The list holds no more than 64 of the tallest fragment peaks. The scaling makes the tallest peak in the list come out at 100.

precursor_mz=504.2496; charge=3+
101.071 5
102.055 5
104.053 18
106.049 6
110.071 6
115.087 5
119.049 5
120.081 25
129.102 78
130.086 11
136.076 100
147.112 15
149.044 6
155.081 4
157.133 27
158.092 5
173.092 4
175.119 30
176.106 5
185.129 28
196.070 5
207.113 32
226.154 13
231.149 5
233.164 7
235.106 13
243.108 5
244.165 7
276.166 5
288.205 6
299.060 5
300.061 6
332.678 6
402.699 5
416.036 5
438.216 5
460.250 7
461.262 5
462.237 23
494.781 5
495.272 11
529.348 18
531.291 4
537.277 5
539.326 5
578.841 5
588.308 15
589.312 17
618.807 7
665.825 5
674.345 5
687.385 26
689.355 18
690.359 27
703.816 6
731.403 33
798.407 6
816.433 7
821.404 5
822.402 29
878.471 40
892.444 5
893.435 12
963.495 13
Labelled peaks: 147.112 -> y1 | 462.237 -> y4 | 687.385 -> y6 | 816.433 -> y7 | 963.495 -> y8 | 674.345 -> y12^2 | 235.106 -> b2 | 129.102 -> y1-H2O | 130.086 -> y1-NH3 | 798.407 -> y7-H2O | 537.277 -> y9-H2O^2 | 665.825 -> y12-NH3^2 | 207.113 -> a2 | 101.071 -> Imm-Q | 102.055 -> Imm-E | 104.053 -> Imm-M | 120.081 -> Imm-F | 136.076 -> Imm-Y
Assignment: YAANQFEPKPSMK
Confidence: high
Could also be: none close
Elemental formula: C68H103N17O20S
Intensity explained: 45%
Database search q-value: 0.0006
Source protein: Klotho (Kl, O35082)
Protein positions: 932-944
Order taken from the database: A3-Q5, P8-K9, P10-M12

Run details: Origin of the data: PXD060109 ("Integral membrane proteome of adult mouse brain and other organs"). The analysed material came from Mus musculus. Sample conditions: genotype: wild type; material: kidney; extract: integral membrane fraction (carbonate-extracted); time: adult. Proteins were proteolysed with trypsin.